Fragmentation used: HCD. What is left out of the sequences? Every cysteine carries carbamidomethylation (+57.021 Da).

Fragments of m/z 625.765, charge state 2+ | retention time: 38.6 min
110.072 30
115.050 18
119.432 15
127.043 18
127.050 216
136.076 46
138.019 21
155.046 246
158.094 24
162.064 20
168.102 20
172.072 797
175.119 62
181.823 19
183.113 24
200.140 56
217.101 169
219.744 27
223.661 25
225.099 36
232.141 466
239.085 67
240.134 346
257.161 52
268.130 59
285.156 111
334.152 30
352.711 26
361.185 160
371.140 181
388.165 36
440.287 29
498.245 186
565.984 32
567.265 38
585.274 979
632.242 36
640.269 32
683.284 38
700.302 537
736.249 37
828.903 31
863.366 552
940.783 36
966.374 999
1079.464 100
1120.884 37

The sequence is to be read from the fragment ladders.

The neutral mass calculated from the precursor m/z 625.765 and charge 2+ is 1249.515 Da.

With water plus a proton (19.018) as the starting point, the y ladder from the C-terminus reads:
y1 175.119: +156.101 = R
y2 232.141: +57.022 = G
y3 361.185: +129.044 = E
y4 498.245: +137.060 = H
y5 585.274: +87.029 = S
y6 700.302: +115.028 = D
y7 863.366: +163.064 = Y
From the end of the y ladder to the whole peptide (MH+): 387.16 = a gap, left open

What the steps support is {387.16}YDSHEGR; they leave the rest open.

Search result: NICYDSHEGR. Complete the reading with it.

NIC(+57.02) accounts for the 387.16 gap (calc. 387.158).
Its calculated mass is 1249.515 Da, and the precursor gives 1249.515.

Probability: 0.99
Peak labels: H immonium (110.072) | Y immonium (136.076) | y1-NH3+ (158.094) | y1+ (175.119) | a2+ (200.140) | SH internal (225.099) | y2+ (232.141) | y3+ (361.185) | b3-NH3+ (371.140) | b3+ (388.165) | y4+ (498.245) | y5-H2O+ (567.265) | y5+ (585.274) | y6+ (700.302) | y7+ (863.366)